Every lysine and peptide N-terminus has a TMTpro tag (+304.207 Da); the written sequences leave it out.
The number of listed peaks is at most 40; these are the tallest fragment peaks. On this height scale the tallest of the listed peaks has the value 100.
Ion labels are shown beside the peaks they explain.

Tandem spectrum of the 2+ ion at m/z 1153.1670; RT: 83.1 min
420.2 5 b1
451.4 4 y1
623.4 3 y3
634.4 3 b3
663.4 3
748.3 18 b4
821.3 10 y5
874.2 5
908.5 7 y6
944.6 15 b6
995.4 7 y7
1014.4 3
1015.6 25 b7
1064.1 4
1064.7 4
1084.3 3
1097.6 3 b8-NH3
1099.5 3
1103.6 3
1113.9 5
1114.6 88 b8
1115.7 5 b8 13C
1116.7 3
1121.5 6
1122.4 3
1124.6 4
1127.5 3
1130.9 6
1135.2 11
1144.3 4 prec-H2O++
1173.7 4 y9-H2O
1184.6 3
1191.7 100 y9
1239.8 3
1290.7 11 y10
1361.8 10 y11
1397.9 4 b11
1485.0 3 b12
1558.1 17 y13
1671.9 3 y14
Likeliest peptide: DTLNPVAVPVSSPTATK
Match confidence: 0.99
Modified residues: only the fixed ones
Bond coverage: 11 of 16
Source protein: La-related protein 4 (Larp4, Q8BWW4)
Precursor neutral mass: 2304.319 Da
Order not shown by the fragments: T2-L3, P5-V6, P9-V10, P13-T14, A15-T16

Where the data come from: Organism(s): Mus musculus. Recorded for this sample: strain: E14 embryonic stem cells, DPY30-mAID; material: cells; extract: immunoprecipitate; mixed conditions: vehicle (DMSO) 0 h and auxin 8 h; anti-RNA polymerase II and IgG control pull-downs. The enzyme used for digestion was trypsin. Setup: Orbitrap Fusion Lumos, CID. Fragment masses are of low resolution, good to about 0.5 m/z.